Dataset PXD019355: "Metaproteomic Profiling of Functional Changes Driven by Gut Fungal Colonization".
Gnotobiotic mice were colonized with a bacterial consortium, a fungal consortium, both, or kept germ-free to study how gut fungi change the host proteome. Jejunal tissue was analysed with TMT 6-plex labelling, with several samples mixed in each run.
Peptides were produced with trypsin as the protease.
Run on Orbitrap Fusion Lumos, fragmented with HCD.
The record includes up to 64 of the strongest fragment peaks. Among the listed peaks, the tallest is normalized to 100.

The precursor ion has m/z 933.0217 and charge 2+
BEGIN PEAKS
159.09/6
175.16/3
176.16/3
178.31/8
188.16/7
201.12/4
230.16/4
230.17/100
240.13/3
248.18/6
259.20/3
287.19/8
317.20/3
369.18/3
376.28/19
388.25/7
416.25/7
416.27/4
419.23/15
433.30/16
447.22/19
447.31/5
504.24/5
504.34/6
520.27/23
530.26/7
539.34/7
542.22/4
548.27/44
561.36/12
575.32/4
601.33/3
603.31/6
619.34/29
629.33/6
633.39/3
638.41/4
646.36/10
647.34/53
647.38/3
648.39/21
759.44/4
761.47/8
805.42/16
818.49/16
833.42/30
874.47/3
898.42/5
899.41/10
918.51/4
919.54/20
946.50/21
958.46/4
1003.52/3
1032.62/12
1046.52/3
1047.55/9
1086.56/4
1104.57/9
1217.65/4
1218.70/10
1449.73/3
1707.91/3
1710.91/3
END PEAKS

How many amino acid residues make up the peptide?
14 amino acid residues.

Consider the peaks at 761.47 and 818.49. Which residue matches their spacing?
The residue mass of glycine (G) is 57.02, which matches the gap of 57.02.

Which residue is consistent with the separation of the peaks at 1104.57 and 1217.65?
The peaks are 113.08 apart, matching leucine or isoleucine (L/I) with residue mass 113.08.

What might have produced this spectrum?
[TMT6plex]-GC[Carbamidomethyl]TVWLTGLSGAGK[TMT6plex]
Match confidence: 0.99
Not ruled out: none found

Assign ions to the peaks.
159.09 [immonium W]; 201.12 [TV internal]; 230.17 [cleaved tag]; 259.20 [a1]; 287.19 [b1]; 376.28 [y1]; 416.27 [y2-NH3]; 419.23 [a2]; 433.30 [y2]; 447.22 [b2]; 504.34 [y3]; 520.27 [a3]; 530.26 [b3-H2O]; 548.27 [b3]; 561.36 [y4]; 619.34 [a4]; 629.33 [b4-H2O]; 647.34 [b4]; 648.39 [y5]; 761.47 [y6]; 805.42 [a5]; 818.49 [y7]; 833.42 [b5]; 918.51 [a6]; 919.54 [y8]; 946.50 [b6]; 1032.62 [y9]; 1047.55 [b7]; 1086.56 [b8-H2O]; 1104.57 [b8]; 1217.65 [b9]; 1218.70 [y10]

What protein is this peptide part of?
Bifunctional 3'-phosphoadenosine 5'-phosphosulfate synthase 1 (Papss1, Q60967), residues 52 to 65; the same sequence is also encoded elsewhere (other genes: 1).